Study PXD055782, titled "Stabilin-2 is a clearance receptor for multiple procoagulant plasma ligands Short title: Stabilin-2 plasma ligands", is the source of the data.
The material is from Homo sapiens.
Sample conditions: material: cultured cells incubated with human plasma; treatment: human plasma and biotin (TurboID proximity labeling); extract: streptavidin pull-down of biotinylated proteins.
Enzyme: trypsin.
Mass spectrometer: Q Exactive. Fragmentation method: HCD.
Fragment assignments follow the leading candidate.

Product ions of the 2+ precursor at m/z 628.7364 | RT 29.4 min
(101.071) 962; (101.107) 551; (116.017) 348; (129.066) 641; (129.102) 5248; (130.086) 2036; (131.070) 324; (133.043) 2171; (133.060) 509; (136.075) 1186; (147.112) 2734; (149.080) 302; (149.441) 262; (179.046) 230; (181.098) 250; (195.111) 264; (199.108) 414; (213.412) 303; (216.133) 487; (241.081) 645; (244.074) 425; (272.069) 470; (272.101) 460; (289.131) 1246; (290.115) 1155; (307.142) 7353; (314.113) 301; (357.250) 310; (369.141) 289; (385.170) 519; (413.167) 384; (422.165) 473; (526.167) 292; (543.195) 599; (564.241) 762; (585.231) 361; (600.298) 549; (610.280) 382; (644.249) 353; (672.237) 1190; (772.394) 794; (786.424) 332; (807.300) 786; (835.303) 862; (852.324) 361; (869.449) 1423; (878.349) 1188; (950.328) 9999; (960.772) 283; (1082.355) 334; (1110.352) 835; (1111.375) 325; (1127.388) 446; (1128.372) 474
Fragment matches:
b(7): 950.328
y(2): 307.142
y(1)-H2O: 129.102
y(1): 147.112
imm C(cam): 133.043
y(1)-NH3: 130.086
y(2)-H2O: 289.131
b(5): 672.237
imm Y: 136.075
y(2)-NH3: 290.115
imm Q: 101.071
b(6): 835.303
b(8): 1110.352
a(6): 807.300
int DREY: 564.241
b(4): 543.195
imm K: 101.107
y(3): 422.165
b(2): 272.069
b(4)²⁺: 272.101
a(2): 244.074
y(4): 585.231
a(8): 1082.355
b(4)-NH3: 526.167
Best candidate: (pyro)-QC(cam)DREYDC(cam)K
Assignment confidence: very strong
Monoisotopic mass: 1255.4598 Da; Share of listed intensity explained: 76%; Cleavages seen: 6 of 8; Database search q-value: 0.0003; Protein match: Low-density lipoprotein receptor (LDLR, P01130); Taxon: Homo sapiens; Precursor neutral mass: 1255.458 Da